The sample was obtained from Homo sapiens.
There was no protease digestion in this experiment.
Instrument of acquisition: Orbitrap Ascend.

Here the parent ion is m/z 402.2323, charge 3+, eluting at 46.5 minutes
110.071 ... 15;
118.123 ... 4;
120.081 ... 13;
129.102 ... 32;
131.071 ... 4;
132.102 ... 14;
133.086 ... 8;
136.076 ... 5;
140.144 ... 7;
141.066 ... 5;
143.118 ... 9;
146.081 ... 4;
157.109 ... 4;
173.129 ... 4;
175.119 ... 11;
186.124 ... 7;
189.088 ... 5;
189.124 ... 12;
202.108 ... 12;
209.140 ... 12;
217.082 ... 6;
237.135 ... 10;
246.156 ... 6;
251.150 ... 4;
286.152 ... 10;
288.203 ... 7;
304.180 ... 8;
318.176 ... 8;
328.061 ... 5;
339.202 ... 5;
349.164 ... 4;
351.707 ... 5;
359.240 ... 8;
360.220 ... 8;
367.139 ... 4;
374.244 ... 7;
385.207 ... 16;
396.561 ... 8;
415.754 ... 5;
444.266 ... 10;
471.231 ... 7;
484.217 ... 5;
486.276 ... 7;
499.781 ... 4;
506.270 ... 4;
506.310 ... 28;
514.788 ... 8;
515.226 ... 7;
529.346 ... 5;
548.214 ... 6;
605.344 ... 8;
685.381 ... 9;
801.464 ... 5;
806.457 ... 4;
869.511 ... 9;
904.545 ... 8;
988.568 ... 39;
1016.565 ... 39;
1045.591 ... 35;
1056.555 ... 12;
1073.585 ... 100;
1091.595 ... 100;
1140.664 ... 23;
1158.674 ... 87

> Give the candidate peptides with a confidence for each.
  RERFLKGEGL (prob. 0.99)

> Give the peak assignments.
120.081 -> imm. F, 132.102 -> y(1)+, 189.124 -> y(2)+, 286.152 -> b(2)+, 351.707 -> b(5)++, 396.561 -> precursor-NH3+++, 415.754 -> b(6)++, 444.266 -> b(7)++, 499.781 -> b(8)-H2O++, 685.381 -> b(5)-NH3+, 869.511 -> b(7)-H2O+, 988.568 -> a(8)+, 1016.565 -> b(8)+, 1045.591 -> a(9)+, 1056.555 -> b(9)-NH3+, 1073.585 -> b(9)+
Another precursor seems to contribute: HVYDGKFLAR, charge 3, m/z 402.55; its peaks: 175.119 -> y(1)+, 237.135 -> b(2)+, 246.156 -> y(2)+, 359.240 -> y(3)+, 506.310 -> y(4)+, 515.226 -> b(4)+, 806.457 -> y(7)+